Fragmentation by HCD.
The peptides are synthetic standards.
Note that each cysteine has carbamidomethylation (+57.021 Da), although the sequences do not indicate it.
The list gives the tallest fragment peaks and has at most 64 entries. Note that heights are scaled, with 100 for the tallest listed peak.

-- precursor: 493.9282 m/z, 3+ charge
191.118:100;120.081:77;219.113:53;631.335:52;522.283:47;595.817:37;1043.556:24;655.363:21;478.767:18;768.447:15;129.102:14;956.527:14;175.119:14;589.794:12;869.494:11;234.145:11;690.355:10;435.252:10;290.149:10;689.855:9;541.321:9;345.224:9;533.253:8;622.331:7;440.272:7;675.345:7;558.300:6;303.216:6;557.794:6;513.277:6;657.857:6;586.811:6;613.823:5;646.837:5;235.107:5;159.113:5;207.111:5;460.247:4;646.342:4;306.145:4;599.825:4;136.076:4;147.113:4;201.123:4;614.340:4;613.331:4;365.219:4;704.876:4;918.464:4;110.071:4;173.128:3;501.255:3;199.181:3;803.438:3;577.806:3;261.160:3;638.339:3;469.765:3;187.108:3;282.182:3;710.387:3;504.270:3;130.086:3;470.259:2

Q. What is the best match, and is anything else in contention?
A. AFAFSSTLNTHKR
Certainty: 99%

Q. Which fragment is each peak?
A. 175.119 y1 | 303.216 y2 | 440.272 y3 | 541.321 y4 | 655.363 y5 | 768.447 y6 | 869.494 y7 | 435.252 y7++ | 956.527 y8 | 478.767 y8++ | 1043.556 y9 | 522.283 y9++ | 595.817 y10++ | 631.335 y11++ | 704.876 y12++ | 219.113 b2 | 290.149 b3 | 638.339 y5-NH3 | 469.765 y8-H2O++ | 513.277 y9-H2O++ | 586.811 y10-H2O++ | 622.331 y11-H2O++ | 191.118 a2 | 207.111 internal-FS-CO | 235.107 internal-FS | 306.145 internal-AFS | 110.071 imm(H) | 120.081 imm(F)